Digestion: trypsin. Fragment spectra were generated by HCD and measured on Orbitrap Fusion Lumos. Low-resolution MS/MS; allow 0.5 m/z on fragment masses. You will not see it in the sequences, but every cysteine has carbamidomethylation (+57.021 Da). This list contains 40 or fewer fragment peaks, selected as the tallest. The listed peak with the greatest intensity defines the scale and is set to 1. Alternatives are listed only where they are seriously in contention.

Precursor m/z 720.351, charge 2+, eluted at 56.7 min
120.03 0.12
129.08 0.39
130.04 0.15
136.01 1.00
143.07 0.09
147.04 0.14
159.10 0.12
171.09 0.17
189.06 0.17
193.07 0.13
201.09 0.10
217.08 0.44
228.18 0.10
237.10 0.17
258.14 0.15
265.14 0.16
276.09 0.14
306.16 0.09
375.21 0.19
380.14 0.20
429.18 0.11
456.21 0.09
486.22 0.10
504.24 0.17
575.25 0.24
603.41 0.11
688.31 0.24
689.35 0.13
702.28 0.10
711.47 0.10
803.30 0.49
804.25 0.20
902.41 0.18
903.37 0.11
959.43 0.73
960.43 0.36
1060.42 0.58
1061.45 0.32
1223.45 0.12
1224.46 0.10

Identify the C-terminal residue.
Lysine (K)

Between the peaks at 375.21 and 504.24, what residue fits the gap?
Gap 129.03: glutamate (E), residue mass 129.04.

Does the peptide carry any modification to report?
No modifications to list.

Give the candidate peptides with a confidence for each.
TDYTGVDIAEVEK (very strong, 99%)

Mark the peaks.
y1 147.04; y2 276.09; y3 375.21; y4 504.24; y5 575.25; y6 688.31; y7 803.30; y8 902.41; y9 959.43; y10 1060.42; y11 1223.45; b2 217.08; b3 380.14; y1-H2O 129.08; y2-H2O 258.14; y4-H2O 486.22; y11-H2O²⁺ 603.41; a2 189.06; prec-H2O²⁺ 711.47; immonium Y 136.01; y6 M+1 689.35; y7 M+1 804.25; y8 M+1 903.37; y9 M+1 960.43; y10 M+1 1061.45; y11 M+1 1224.46

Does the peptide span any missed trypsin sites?
Count: 0.

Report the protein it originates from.
Spectrin beta chain (A0A913X4F3), residues 2087 to 2099 (not unique: other genes encoding it, 1).

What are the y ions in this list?
y1, y2, y3, y4, y5, y6, y7, y8, y9, y10 and y11.